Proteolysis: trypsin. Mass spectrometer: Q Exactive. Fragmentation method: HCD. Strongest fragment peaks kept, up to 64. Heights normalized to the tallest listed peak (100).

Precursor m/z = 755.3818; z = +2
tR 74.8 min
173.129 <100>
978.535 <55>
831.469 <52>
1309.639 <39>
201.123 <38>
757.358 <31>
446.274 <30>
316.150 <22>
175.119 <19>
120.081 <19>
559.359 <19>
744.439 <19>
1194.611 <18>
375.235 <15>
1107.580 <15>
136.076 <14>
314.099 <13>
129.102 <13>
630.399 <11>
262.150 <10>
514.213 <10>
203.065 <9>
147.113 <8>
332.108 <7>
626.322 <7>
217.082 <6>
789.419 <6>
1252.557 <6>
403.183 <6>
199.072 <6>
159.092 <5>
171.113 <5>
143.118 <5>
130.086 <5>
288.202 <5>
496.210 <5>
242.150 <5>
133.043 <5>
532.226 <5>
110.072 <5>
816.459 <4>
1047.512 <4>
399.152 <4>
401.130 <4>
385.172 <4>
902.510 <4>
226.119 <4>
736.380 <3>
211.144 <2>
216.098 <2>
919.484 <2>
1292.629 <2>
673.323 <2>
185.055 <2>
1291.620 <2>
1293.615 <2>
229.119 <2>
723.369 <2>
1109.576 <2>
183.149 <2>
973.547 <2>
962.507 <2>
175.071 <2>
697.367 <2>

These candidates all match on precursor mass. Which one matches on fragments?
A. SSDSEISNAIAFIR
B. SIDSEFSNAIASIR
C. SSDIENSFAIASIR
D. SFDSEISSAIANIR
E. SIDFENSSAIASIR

Answer B: SIDSEFSNAIASIR. The number of matched b and y ions is 3 for A, 16 for B, 11 for C, 4 for D and 10 for E.

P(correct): 99%
Assignments: 173.129: a2, 978.535: y9, 831.469: y8, 1309.639: y12, 201.123: b2, 446.274: y4, 316.150: b3, 175.119: y1, 120.081: immonium F, 559.359: y5, 744.439: y7, 1194.611: y11, 375.235: y3, 1107.580: y10, 314.099: DSE-H2O internal, 630.399: y6, 514.213: b5-H2O, 203.065: DS internal, 332.108: DSE internal, 217.082: SE internal, 403.183: b4, 199.072: SE-H2O internal, 288.202: y2, 532.226: b5, 385.172: b4-H2O, 1292.629: y12-H2O isotope, 185.055: DS-H2O internal, 1291.620: y12-H2O, 229.119: ID internal, 175.071: DS-CO internal